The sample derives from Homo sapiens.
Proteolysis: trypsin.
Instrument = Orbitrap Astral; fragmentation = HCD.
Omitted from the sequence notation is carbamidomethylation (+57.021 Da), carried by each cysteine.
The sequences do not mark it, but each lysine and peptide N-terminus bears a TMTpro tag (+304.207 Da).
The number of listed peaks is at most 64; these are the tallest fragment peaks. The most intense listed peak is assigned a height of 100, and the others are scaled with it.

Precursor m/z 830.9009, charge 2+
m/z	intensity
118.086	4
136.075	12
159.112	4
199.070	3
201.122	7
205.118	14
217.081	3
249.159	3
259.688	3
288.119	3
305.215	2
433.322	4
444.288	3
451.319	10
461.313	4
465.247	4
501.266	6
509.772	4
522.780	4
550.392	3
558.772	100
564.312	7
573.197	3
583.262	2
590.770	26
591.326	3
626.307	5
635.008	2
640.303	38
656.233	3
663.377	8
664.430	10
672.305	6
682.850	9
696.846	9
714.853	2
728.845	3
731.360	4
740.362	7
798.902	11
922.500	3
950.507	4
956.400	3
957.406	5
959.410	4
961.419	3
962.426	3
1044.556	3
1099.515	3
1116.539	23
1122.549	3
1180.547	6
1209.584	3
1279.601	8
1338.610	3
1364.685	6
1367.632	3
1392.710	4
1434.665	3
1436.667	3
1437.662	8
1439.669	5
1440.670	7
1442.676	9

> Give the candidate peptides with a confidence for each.
RM(ox)PCAEDYLSV
Assignment confidence: fairly confident, 90%
Could also be: RMP(ox)CAEDYLSV - doubtful, 5%
The fragments leave the site open.

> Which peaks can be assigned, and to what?
118.09 is y1; 136.08 is imm(Y); 205.12 is y2; 305.22 is tag ion; 433.32 is a1; 461.31 is b1; 590.77 is b7²⁺; 591.33 is b2-NH3; 672.31 is b8²⁺; 728.85 is b9²⁺; 798.90 is prec-CH4SO²⁺; 956.40 is y8; 1116.54 is b7-CH4SO; 1180.55 is b7; 1279.60 is b8-CH4SO; 1439.67 is b9-NH3; 1440.67 is b9-NH3+i

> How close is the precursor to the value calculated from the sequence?
The mass error is -2.9 ppm, as the calculated m/z is 830.9033.

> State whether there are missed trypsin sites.
The enzyme failed to cut after R1, giving a count of 1.

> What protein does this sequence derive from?
Albumin (ALB, P02768), residues 469 to 479.

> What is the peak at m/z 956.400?
The ion y8 gives the peak at m/z 956.400; it corresponds to the last 8 residues (CAEDYLSV), charge 1+.